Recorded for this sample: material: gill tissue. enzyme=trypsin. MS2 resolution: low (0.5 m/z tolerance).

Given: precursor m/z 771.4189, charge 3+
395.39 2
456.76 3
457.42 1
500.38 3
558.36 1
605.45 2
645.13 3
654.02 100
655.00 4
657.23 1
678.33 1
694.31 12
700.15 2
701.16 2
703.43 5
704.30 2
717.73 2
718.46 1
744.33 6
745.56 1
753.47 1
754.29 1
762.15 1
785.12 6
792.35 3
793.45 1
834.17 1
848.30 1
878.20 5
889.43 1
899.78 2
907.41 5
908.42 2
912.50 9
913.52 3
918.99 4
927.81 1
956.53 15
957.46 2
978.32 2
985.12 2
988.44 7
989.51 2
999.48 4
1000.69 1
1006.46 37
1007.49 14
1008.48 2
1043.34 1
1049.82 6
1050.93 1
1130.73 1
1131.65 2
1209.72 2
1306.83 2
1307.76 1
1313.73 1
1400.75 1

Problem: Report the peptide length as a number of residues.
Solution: 20 amino acid residues.

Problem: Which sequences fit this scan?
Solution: TLPM[Oxidation]VWYVPPLSPIQNAIEK
Confidence in the match: very high, 99%

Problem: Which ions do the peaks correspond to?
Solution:
912.50	y8
456.76	y8^2
999.48	y9
500.38	y9^2
1306.83	y12
654.02	y12^2
703.43	y13^2
785.12	y14^2
878.20	y15^2
1049.82	y18^2
744.33	b6
907.41	b7
1006.46	b8
1400.75	b12
694.31	y13-18^2
988.44	b8-18
908.42	b7 iso1
913.52	y8 iso1
989.51	b8-18 iso1
1007.49	b8 iso1
1307.76	y12 iso1

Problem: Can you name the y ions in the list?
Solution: y8, y9, y12, y13, y14, y15 and y18.

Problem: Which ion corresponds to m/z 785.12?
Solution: What appears at m/z 785.12 is y14^2, namely the last 14 residues (YVPPLSPIQNAIEK), charge 2+.

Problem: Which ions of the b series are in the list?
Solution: b6, b7, b8 and b12.